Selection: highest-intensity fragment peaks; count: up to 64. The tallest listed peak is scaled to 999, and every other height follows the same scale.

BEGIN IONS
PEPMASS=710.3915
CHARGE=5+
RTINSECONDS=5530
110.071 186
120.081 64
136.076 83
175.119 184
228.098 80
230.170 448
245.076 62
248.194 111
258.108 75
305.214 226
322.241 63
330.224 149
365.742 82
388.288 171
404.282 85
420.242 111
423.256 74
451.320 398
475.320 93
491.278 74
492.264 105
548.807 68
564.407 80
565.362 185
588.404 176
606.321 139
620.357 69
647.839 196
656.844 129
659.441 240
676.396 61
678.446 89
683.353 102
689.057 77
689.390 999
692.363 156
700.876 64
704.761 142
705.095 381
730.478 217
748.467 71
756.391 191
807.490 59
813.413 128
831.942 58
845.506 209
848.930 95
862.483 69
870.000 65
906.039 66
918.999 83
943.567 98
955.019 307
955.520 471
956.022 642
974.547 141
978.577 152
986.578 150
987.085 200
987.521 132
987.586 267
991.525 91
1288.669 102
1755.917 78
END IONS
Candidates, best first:
* [TMTpro]-ADLQNHLDTAQNALQDK[TMTpro]QQELNK[TMTpro] (firm, 98%)
Matched intensity: 25% | Bond coverage: 14 of 22 | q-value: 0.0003 | Source protein: Early endosome antigen 1 (EEA1, Q15075) | Protein positions: 663-685 | Protein's organism: Homo sapiens | Observed mass: 3546.921 Da | Order not fixed by the main ion series: A1-D2, L3-H6, Q15-Q19
Fragment ions: 451.320 [y1] | 565.362 [y2] | 678.446 [y3] | 807.490 [y4] | 870.000 [y9^2+] | 491.278 [b2] | 492.264 [b6^2+] | 548.807 [b7^2+] | 606.321 [b8^2+] | 656.844 [b9^2+] | 692.363 [b10^2+] | 756.391 [b11^2+] | 813.413 [b12^2+] | 848.930 [b13^2+] | 647.839 [b9-H2O^2+] | 683.353 [b10-H2O^2+] | 676.396 [internal QDK[TMTpro]] | 110.071 [immonium H] | 305.214 [intact tag]

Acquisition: Sample organism: Homo sapiens. Protease: trypsin. Mass spectrometer Orbitrap Exploris 480, fragmentation HCD.